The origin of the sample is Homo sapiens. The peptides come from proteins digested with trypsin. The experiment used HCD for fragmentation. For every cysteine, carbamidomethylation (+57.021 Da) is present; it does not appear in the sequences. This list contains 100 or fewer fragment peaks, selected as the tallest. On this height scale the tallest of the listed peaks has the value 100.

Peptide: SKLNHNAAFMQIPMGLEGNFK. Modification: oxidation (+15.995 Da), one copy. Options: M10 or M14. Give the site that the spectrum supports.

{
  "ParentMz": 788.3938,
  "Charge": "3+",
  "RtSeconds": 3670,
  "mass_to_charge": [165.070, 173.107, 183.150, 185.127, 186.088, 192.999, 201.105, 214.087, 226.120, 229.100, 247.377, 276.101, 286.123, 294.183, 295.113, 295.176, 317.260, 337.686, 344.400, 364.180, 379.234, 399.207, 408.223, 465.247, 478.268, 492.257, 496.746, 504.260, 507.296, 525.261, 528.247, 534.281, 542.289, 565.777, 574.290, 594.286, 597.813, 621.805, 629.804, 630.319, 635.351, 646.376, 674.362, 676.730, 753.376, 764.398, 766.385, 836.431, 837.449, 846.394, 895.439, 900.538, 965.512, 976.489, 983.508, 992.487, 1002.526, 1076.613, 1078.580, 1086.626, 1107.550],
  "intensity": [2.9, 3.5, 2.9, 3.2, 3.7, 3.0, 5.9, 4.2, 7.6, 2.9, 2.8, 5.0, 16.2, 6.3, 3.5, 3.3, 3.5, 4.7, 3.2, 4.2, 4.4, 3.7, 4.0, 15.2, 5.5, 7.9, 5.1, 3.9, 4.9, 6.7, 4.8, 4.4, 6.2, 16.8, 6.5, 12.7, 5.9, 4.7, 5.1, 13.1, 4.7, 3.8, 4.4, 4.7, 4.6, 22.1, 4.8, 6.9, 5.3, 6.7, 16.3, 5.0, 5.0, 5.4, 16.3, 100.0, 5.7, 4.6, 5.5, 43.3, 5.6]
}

The ions b10²⁺ at 565.777, y8 at 895.439 and y9 at 992.487 fit M10 and not M14. M10 is the modified position, so the peptide reads SKLNHNAAFM[+15.9949]QIPMGLEGNFK.

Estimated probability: 99%
Annotated peaks: 186.088 = internal-NA, 201.105 = internal-PM-CO, 229.100 = internal-PM, 276.101 = internal-M[+15.9949]Q, 286.123 = internal-PMG, 294.183 = y2, 295.113 = internal-FM[+15.9949], 399.207 = internal-IPMG, 408.223 = y3, 465.247 = y4, 492.257 = b9²⁺, 496.746 = y9²⁺, 528.247 = internal-PMGLE, 565.777 = b10²⁺, 594.286 = y5, 629.804 = b11²⁺, 764.398 = y7, 836.431 = b8, 895.439 = y8, 965.512 = b9-H2O, 983.508 = b9, 992.487 = y9